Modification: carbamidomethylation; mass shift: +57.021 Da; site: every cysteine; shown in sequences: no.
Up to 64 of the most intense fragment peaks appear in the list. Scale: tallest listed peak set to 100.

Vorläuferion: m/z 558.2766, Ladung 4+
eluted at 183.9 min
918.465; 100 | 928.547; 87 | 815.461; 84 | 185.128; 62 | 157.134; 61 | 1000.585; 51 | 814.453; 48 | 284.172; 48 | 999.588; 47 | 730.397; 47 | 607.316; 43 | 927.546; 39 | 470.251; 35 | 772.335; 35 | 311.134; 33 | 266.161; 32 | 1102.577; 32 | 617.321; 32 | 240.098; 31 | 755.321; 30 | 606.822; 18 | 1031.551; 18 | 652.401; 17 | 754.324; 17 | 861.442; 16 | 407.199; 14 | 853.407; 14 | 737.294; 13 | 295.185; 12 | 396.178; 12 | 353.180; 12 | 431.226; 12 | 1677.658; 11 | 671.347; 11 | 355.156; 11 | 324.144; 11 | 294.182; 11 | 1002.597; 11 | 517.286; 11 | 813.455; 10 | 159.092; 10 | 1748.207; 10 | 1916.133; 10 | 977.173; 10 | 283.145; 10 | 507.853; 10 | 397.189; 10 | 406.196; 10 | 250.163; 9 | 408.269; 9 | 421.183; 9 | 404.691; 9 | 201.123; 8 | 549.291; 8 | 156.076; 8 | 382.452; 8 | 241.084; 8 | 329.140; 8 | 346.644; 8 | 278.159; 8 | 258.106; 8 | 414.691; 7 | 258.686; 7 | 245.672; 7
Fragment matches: 284.172 (y2 +HK), 470.251 (y3 +W), 617.321 (y4 +F), 730.397 (y5 +L), 861.442 (y6 +M), 431.226 (y6++), 918.465 (y7 +G), 1031.551 (y8 +L), 1102.577 (y9 +A), 772.335 (b6), 266.161 (y2-H2O), 607.316 (y10-NH3++), 671.347 (y11-H2O++), 421.183 (b3-NH3), 754.324 (b6-H2O), 159.092 (immonium W)
Peptide candidates:
1. (+43.01)-EKHGYNVEQALGMLFWHK - firm
PTMs: carbamylation on the N-terminus; Formula: C102H148N28O27S; Calculated mass: 2229.0789 Da; Mass error: -0.7 ppm; From protein: REST corepressor 3 (RCOR3, Q9P2K3); Organism: Homo sapiens

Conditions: The material is from Homo sapiens. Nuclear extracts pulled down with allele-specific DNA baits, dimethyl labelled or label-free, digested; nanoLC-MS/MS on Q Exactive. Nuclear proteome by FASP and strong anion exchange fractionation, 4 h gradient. Experimental condition: strain: LoVo. Digest: trypsin. Fragmented using HCD.